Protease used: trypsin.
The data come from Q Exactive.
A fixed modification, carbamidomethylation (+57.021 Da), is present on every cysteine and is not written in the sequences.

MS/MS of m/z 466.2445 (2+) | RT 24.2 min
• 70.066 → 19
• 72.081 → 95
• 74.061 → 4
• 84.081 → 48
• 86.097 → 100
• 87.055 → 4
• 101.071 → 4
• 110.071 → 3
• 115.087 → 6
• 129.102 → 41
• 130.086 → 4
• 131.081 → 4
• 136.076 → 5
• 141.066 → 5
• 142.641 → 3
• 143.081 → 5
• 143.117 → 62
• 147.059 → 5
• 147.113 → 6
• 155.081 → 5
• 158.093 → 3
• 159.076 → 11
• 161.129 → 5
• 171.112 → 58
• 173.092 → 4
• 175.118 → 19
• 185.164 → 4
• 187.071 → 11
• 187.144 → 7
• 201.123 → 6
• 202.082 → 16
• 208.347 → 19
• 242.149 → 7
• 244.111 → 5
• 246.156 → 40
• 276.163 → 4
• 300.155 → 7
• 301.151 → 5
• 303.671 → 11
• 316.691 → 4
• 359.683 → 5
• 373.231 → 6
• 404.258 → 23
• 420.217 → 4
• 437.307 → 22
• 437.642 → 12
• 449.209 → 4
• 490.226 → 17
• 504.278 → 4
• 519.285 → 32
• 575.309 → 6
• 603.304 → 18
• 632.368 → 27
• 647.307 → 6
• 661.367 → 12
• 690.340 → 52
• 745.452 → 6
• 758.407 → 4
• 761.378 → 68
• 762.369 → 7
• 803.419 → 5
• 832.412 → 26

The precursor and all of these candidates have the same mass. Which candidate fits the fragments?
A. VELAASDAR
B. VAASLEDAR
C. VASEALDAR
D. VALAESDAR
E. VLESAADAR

B, peptide VAASLEDAR.

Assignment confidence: 99%
Identified fragments: 72.081 [Imm-V], 86.097 [Imm-L/I], 115.087 [int. AA-CO], 131.081 [int. AS-CO], 141.066 [int. AS-H2O], 143.081 [int. AA], 143.117 [a(2)], 158.093 [y(1)-NH3], 159.076 [int. AS], 171.112 [b(2)], 175.118 [y(1)], 187.071 [int. DA], 201.123 [int. SL], 242.149 [b(3)], 246.156 [y(2)], 490.226 [y(4)], 603.304 [y(5)], 690.340 [y(6)], 761.378 [y(7)], 832.412 [y(8)]